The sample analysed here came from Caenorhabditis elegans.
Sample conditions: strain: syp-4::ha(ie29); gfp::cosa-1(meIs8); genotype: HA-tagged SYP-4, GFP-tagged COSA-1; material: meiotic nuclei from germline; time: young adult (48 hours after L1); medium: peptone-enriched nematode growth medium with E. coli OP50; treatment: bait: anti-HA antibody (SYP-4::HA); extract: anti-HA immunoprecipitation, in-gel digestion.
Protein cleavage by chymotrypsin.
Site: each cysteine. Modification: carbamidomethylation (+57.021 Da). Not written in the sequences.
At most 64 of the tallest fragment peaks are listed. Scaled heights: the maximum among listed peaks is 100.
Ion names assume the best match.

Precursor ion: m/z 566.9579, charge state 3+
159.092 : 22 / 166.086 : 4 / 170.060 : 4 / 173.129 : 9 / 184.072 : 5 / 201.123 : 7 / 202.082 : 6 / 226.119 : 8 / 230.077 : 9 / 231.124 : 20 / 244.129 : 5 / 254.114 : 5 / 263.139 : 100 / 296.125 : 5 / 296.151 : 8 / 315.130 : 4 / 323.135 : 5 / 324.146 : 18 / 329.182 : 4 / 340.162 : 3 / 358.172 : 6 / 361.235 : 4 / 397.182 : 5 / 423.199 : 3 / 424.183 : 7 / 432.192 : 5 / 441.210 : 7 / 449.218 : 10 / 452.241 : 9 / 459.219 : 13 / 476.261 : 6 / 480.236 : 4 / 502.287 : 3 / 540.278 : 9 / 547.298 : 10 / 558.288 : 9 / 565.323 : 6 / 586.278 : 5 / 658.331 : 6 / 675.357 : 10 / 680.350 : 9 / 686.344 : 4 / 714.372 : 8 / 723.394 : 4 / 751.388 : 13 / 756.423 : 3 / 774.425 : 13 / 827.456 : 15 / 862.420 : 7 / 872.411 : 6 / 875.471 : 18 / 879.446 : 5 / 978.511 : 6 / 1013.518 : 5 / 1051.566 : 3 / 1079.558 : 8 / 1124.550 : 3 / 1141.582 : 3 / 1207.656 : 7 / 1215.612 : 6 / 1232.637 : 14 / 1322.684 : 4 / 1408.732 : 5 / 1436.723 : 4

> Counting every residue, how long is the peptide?
The peptide has 14 residues.

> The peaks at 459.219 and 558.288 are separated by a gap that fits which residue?
The spacing comes out at 99.069. That corresponds to valine (V), residue mass 99.068.

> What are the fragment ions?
[(166.09, "y1"), (263.14, "y2"), (449.22, "y3"), (586.28, "y4"), (714.37, "y5"), (827.46, "y6"), (1013.52, "y8"), (1141.58, "y9"), (230.08, "b2"), (358.17, "b3"), (459.22, "b4"), (558.29, "b5"), (686.34, "b6"), (872.41, "b8"), (1436.72, "b12"), (1124.55, "y9-NH3"), (340.16, "b3-H2O"), (441.21, "b4-H2O"), (540.28, "b5-H2O"), (1232.64, "b11-H2O"), (202.08, "a2"), (1408.73, "a12"), (173.13, "internal TV-CO"), (201.12, "internal TV"), (244.13, "internal DK"), (296.15, "internal HW-CO"), (315.13, "internal QAD"), (324.15, "internal HW"), (329.18, "internal TVQ"), (452.24, "internal KHW"), (565.32, "internal IKHW"), (159.09, "immonium W")]

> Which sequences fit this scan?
{"NDKTVQADIKHWPF": "almost certain"}

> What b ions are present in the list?
b2, b3, b4, b5, b6, b8 and b12.

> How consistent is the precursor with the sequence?
By calculation the m/z is 566.9581, which means an error of -0.4 ppm.

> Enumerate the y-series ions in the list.
y1, y2, y3, y4, y5, y6, y8 and y9.

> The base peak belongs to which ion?
That peak, m/z 263.139, is y2: the last 2 residues (PF), charge 1+.